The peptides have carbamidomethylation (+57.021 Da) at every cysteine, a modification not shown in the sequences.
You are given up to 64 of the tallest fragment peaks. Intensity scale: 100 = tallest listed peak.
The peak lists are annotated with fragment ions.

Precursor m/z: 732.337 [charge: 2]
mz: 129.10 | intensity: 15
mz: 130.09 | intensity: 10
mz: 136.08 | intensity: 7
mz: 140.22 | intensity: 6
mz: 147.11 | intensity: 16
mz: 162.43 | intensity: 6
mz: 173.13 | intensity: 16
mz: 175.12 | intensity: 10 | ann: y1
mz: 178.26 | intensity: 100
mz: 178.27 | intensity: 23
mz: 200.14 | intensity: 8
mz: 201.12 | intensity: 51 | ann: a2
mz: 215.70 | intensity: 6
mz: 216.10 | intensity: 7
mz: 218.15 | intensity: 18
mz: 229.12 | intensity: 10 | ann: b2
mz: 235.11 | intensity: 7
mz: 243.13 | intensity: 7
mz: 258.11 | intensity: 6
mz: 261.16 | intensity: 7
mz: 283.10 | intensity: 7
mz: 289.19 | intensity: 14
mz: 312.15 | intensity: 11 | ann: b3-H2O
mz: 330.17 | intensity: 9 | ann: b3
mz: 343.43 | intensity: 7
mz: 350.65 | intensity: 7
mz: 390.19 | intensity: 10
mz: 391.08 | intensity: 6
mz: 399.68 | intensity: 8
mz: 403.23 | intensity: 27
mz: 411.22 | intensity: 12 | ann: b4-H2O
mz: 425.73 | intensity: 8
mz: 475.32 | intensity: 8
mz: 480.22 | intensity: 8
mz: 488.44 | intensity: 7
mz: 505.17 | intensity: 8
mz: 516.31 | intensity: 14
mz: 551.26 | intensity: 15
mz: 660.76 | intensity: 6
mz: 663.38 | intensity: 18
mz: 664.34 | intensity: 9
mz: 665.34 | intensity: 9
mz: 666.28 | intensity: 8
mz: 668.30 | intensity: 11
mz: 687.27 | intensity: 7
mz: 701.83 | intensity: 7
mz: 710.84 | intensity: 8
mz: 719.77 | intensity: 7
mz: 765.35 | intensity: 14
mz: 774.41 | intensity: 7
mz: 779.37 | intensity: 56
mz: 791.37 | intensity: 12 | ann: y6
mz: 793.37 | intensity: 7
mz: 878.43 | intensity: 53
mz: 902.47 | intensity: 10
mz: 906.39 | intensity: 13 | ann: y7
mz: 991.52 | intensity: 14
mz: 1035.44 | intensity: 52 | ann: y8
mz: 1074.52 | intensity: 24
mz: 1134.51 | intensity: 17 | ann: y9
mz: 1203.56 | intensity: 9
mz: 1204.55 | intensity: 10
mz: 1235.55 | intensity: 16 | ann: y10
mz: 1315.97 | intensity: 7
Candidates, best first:
1. DITVEDMNELER, firm, 99%
Molecular formula: C59H98N16O25S
Theoretical neutral mass: 1462.6610 Da
Explained intensity: 23%
Bonds covered: 6 of 11
Measured neutral mass: 1462.659 Da
Residues whose order the peaks leave open: D1-I2, M7-E11

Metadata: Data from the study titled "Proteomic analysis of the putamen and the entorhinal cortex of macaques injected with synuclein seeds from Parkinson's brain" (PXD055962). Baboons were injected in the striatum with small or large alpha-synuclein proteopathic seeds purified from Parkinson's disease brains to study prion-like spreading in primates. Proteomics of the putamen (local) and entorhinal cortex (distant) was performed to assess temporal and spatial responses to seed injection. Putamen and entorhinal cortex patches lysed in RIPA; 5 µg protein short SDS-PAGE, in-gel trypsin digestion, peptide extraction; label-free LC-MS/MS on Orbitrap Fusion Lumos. Sample details: organism: Papio (baboon). The digesting enzyme was trypsin. Fragmentation: HCD; instrument: Orbitrap Fusion Lumos.